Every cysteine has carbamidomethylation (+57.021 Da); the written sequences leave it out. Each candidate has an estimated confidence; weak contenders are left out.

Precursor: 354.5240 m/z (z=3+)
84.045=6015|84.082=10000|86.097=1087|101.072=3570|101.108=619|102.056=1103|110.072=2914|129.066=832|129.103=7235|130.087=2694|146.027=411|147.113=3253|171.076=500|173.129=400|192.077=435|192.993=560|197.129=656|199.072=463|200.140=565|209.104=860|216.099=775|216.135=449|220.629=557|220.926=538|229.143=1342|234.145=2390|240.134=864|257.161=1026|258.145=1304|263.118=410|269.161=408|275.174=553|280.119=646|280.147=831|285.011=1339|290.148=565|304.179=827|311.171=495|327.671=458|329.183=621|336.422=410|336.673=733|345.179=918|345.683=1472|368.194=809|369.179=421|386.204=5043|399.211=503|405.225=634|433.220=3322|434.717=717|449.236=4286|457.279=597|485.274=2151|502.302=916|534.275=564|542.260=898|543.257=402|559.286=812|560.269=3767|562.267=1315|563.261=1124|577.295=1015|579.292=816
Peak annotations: y1 = 147.11 | y2 = 234.15 | y4 = 449.24 | y5 = 577.30 | b2 = 200.14 | b3 = 329.18 | b4 = 386.20 | b5 = 485.27 | y1-H2O = 129.10 | y1-NH3 = 130.09 | y2-H2O = 216.14 | y3-NH3 = 345.18 | y5-H2O = 559.29 | y5-NH3 = 560.27 | y5-H2O++ = 280.15 | b3-H2O = 311.17 | b4-H2O = 368.19 | b4-NH3 = 369.18 | a1 = 101.11 | a5 = 457.28 | imm E-H2O = 84.05 | imm K-NH3 = 84.08 | imm Q = 101.07 | imm E = 102.06
Call: KAEGVQSQSK
How sure: 0.99
Modifications: none | Theoretical neutral mass: 1060.5513 Da | Error: -1.0 ppm | Matched intensity: 63% | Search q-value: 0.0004 | From protein: Ribosome-binding protein 1 (Rrbp1, Q99PL5) | Protein positions: 702-711 | Taxon: Mus musculus | Observed mass: 1060.550 Da

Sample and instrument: The biological source of the sample is Mus musculus. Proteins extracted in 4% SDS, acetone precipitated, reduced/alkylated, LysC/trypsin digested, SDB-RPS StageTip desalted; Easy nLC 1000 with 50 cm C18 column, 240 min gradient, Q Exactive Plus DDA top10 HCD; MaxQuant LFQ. Conditions of this sample: material: primary hepatocytes; genotype: liver-specific Cluh knockout. The protease here was trypsin. Fragmented using HCD.